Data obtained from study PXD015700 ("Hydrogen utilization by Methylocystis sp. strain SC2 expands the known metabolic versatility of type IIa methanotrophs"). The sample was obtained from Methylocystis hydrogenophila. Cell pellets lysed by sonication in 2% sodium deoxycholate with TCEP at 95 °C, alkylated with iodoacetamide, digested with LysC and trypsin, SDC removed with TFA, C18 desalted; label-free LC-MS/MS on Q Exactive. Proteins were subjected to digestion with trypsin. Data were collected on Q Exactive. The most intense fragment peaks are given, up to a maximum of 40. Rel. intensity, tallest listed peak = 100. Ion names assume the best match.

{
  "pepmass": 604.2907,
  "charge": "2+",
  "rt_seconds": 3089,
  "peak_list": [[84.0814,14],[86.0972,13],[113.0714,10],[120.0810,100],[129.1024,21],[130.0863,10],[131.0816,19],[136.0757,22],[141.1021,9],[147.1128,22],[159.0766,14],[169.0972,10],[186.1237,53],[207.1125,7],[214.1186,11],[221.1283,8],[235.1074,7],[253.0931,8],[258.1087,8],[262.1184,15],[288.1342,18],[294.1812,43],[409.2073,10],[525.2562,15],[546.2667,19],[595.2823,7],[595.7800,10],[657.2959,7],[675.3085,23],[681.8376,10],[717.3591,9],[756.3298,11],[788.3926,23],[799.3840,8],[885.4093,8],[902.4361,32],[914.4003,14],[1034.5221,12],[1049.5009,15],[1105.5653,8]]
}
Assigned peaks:
imm. F 120.0810
y2 294.1812
y7 902.4361
y5 675.3085
y6 788.3926
y1 147.1128
y1-H2O 129.1024
y4 546.2667
a2 131.0816
b3-H2O 288.1342
y8++ 525.2562
y8 1049.5009
int. FN 262.1184
b2 159.0766
b8 914.4003
imm. K-NH3 84.0814
imm. L/I 86.0972
precursor-NH3++ 595.7800
y3 409.2073
y1-NH3 130.0863
y7-NH3 885.4093
int. HD 253.0931
y5-H2O 657.2959
precursor-H2O++ 595.2823
ID: GTFNLEHDFK [0.99]
Modifications: none
Calculated mass: 1206.5669 Da
Matched intensity: 70%
Bonds covered: 8 of 9
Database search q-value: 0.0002
Measured neutral mass: 1206.567 Da
Residues the ladder does not order: G1-T2